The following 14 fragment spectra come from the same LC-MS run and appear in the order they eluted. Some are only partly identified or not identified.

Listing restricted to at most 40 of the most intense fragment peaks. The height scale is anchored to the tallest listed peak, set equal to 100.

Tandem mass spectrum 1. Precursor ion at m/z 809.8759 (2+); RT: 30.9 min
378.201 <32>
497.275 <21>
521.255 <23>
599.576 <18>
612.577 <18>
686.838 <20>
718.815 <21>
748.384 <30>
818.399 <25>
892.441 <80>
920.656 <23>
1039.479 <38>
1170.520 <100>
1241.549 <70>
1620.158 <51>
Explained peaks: 378.201 is b3; 521.255 is y5; 748.384 is y8; 818.399 is y9-NH3; 892.441 is y10; 1039.479 is y11; 1170.520 is y12; 1241.549 is y13
Rank 1: TYIAMM[Oxidation]GSGGLTDASK
Confidence in the match: very likely
Formula: C67H111N17O25S2 | Intensity explained: 70% | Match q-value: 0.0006 | Precursor neutral mass: 1617.737 Da | Residues the ladder does not order: T1-I3, G7-S8, G9-L11, T12-K16

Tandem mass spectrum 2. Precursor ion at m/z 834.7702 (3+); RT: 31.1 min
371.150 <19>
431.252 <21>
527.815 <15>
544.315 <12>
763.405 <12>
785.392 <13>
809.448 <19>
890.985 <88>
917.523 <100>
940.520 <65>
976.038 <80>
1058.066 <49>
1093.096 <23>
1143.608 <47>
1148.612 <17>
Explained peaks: 371.150 is b4-H2O; 527.815 is y9 2+; 809.448 is y13 2+; 890.985 is y14 2+; 940.520 is y15 2+; 976.038 is y16 2+; 1093.096 is y18 2+; 1143.608 is y19 2+
Rank 1: SETAYAVYQQH[Carbamidomethyl]LSNRPVNVLR
Confidence in the match: long shot
Precursor neutral mass: 2501.289 Da

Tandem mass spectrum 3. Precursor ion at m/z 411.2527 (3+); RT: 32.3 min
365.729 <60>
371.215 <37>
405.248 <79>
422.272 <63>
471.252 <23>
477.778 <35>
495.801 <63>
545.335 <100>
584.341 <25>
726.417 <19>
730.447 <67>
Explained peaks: 365.729 is y6 2+; 371.215 is b3-H2O; 405.248 is parent-H2O 3+; 422.272 is y7 2+; 477.778 is b8-H2O 2+; 495.801 is y8 2+; 545.335 is y5; 730.447 is y6
Rank 1: QLFLK[Carbamidomethyl]GVELK
Confidence in the match: toss-up
Precursor neutral mass: 1230.736 Da

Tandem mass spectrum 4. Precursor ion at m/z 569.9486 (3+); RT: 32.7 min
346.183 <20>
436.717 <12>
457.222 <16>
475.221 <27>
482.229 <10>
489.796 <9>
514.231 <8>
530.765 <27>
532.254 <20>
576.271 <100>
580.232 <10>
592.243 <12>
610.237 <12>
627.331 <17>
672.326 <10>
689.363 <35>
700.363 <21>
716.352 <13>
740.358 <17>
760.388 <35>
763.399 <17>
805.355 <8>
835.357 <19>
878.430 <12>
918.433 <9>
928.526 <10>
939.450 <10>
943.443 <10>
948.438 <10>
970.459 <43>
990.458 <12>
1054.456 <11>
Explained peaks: 346.183 is y3; 457.222 is y4-H2O; 475.221 is y4; 576.271 is y5; 610.237 is b6; 672.326 is y6-NH3; 689.363 is y6; 760.388 is y7; 835.357 is b9; 948.438 is b10
Rank 1: GAQLSEPAGLAITENGR, carrying an aluminium ion in place of three protons (+23.958 Da) at an undetermined site
Confidence in the match: toss-up
Precursor neutral mass: 1706.824 Da

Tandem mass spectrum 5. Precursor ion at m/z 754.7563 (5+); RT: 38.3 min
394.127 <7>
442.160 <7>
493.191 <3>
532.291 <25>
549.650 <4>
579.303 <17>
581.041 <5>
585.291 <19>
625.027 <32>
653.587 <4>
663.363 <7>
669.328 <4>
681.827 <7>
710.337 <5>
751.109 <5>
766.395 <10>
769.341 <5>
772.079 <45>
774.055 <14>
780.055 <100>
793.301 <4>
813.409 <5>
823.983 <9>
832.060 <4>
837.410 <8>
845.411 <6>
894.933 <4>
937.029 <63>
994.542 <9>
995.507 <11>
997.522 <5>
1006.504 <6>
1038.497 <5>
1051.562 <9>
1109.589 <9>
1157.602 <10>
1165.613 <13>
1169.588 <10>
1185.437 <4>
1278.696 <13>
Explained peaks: 442.160 is int(DPDN); 532.291 is y4; 549.650 is y15 3+; 625.027 is y17 3+; 663.363 is y18 3+; 772.079 is y21 3+; 793.301 is b6; 823.983 is y15 2+; 937.029 is y17 2+; 994.542 is y18 2+; 997.522 is y9; 1051.562 is y19 2+; 1157.602 is y21 2+; 1185.437 is b9
Rank 1: IYDYDVYNDVGDPDNDPELARPVIGGLTHPYPR and an aluminium ion in place of three protons (+23.958 Da), position not fixed by the fragments
Confidence in the match: toss-up
Precursor neutral mass: 3768.745 Da

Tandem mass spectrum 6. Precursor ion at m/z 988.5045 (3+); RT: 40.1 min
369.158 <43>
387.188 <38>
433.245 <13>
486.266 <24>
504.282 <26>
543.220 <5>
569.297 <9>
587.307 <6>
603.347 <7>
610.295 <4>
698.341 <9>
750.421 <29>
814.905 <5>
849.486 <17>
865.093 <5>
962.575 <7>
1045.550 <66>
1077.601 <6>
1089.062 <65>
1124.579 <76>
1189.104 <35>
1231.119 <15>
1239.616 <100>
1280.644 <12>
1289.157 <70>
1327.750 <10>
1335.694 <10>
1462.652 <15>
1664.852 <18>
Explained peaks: 387.188 is b4; 433.245 is y5; 486.266 is y6-H2O; 504.282 is y6; 569.297 is b6-H2O; 587.307 is b6; 603.347 is y7; 698.341 is b7-H2O; 750.421 is y8; 814.905 is b16 2+; 849.486 is y9; 962.575 is y10; 1045.550 is y20 2+; 1077.601 is y11; 1089.062 is y21 2+; 1124.579 is y22 2+; 1189.104 is y23 2+; 1231.119 is y24-NH3 2+; 1239.616 is y24 2+; 1280.644 is y25-NH3 2+; 1289.157 is y25 2+; 1335.694 is y13; 1664.852 is y16
Rank 1: [Acetyl]-ASSVVTEASPTNLNSKEEDLVFVAGATGK
Confidence in the match: very likely
Formula: C127H207N33O48 | Intensity explained: 89% | Precursor neutral mass: 2962.492 Da | Residues the ladder does not order: A1-V4, P10-L13, N14-K16, G25-K29

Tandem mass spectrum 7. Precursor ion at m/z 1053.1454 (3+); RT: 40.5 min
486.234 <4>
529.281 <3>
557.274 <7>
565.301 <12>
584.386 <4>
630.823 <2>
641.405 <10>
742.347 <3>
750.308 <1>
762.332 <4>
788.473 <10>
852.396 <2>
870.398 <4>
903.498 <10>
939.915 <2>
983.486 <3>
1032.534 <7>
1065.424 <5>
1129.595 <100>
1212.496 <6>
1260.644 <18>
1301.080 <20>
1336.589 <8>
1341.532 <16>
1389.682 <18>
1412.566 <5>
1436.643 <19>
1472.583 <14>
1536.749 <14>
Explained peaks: no assignments
Rank 1: no reliable match
Precursor neutral mass: 3156.414 Da

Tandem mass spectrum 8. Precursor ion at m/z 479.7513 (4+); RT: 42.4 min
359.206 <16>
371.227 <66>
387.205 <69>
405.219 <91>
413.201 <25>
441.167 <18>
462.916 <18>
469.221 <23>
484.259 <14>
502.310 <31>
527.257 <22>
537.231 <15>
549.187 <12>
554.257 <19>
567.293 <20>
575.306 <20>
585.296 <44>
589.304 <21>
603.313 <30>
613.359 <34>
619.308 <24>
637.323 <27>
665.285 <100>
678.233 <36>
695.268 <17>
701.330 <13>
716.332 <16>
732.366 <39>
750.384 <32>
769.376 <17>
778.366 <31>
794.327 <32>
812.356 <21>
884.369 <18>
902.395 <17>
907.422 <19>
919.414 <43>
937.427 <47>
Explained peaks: 387.205 is b4-H2O; 405.219 is b4; 413.201 is y3; 469.221 is y8-NH3 2+; 484.259 is b5-H2O; 527.257 is y9 2+; 585.296 is b6-H2O; 603.313 is b6; 637.323 is y5-NH3; 732.366 is b7-H2O; 750.384 is b7; 769.376 is y6; 937.427 is y8-NH3
Rank 1: FGVTPTFLVNADQLEIK, carrying an aluminium ion in place of three protons (+23.958 Da) at an undetermined site
Confidence in the match: toss-up
Precursor neutral mass: 1914.976 Da

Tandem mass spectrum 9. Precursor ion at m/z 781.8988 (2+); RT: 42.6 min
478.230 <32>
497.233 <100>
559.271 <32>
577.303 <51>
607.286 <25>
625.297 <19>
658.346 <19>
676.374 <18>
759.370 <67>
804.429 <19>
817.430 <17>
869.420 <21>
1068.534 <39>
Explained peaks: 478.230 is b4; 577.303 is b5; 658.346 is b6-H2O; 676.374 is b6; 759.370 is y7; 804.429 is b7; 869.420 is y8-H2O; 1068.534 is y10-NH3
Rank 1: TTFQVVQPINGDPF
Confidence in the match: very likely
Formula: C72H107N17O22 | Intensity explained: 58% | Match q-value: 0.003 | Precursor neutral mass: 1561.783 Da | Residues the ladder does not order: T1-Q4, P8-F14

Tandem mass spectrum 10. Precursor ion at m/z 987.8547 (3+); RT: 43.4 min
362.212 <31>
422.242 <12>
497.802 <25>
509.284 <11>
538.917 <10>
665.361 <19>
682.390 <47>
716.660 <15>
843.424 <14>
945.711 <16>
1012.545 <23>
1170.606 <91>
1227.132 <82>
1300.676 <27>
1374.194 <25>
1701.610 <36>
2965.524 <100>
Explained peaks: 362.212 is b3; 422.242 is int(PPNI); 509.284 is b4; 665.361 is y6-NH3; 682.390 is y6; 1170.606 is y21 2+; 1227.132 is y22 2+; 1300.676 is y23 2+; 1374.194 is y24 2+
Rank 1: TLFFLSDDSTLRPVAIELTC[Carbamidomethyl]PPNINK
Confidence in the match: toss-up
Precursor neutral mass: 2960.542 Da

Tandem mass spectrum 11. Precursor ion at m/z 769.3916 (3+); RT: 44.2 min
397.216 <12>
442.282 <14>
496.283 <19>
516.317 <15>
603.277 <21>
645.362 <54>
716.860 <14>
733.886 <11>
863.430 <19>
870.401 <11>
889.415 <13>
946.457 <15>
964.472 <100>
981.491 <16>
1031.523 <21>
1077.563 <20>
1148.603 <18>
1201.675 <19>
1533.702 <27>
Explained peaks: 397.216 is b4; 496.283 is b5; 516.317 is y4; 603.277 is int(PAVYGD); 645.362 is y5; 863.430 is y6; 946.457 is y7-H2O; 964.472 is y7; 1077.563 is y8
Rank 1: LDPAVYGDPTSLITW[Dioxidation]EIVER
Confidence in the match: toss-up
Precursor neutral mass: 2305.153 Da

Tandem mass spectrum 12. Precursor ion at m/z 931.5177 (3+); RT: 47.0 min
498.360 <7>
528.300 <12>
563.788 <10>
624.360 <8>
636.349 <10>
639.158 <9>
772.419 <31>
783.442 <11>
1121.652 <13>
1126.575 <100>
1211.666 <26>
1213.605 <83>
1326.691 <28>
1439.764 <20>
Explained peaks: 528.300 is y4; 563.788 is y9 2+; 772.419 is y6; 1126.575 is y9; 1213.605 is y10; 1326.691 is y11; 1439.764 is y12
Rank 1: AALPSIFPQIESVLLSPQEPFPHFK
Confidence in the match: very likely
Formula: C134H202N30O35 | Intensity explained: 77% | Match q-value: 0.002 | Precursor neutral mass: 2791.531 Da | Residues the ladder does not order: A1-V13, P17-E19, P20-F21, P22-K25

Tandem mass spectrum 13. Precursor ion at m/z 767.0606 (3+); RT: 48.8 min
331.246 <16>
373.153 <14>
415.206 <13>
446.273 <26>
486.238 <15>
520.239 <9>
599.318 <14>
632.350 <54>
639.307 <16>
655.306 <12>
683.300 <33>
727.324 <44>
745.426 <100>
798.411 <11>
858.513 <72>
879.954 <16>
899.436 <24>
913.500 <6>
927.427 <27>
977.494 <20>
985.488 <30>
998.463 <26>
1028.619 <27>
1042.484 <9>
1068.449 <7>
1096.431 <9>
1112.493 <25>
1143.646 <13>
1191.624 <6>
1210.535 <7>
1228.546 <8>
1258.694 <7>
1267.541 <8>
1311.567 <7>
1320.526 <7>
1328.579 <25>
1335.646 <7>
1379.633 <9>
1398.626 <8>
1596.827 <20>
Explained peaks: 373.153 is int(WDA); 486.238 is int(LWDA); 727.324 is b6; 745.426 is y6; 858.513 is y7; 1028.619 is y9; 1042.484 is b9; 1143.646 is y10; 1328.579 is b12
Rank 1: LTIPDYPFANDGLILWDAIK with an aluminium ion in place of three protons (+23.958 Da) (unlocalised)
Confidence in the match: toss-up
Precursor neutral mass: 2298.160 Da

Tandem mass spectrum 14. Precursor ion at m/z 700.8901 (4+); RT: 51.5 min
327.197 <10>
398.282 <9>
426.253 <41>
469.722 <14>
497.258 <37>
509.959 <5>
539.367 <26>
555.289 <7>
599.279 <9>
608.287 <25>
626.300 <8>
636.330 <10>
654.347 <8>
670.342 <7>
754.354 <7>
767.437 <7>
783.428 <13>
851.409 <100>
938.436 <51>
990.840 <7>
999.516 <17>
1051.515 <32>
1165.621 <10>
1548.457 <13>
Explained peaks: 469.722 is y8 2+; 497.258 is y4; 608.287 is y5-H2O; 626.300 is y5; 654.347 is int(PQIESV); 754.354 is y6; 851.409 is y7; 938.436 is y8; 1051.515 is y9
Rank 1: AVLAALPSIFPQIESVLLSPQEPFPH
Confidence in the match: toss-up
Precursor neutral mass: 2799.531 Da

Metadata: The sample was taken from Arabidopsis thaliana. Digestion: trypsin. The mass spectrometer was Q Exactive.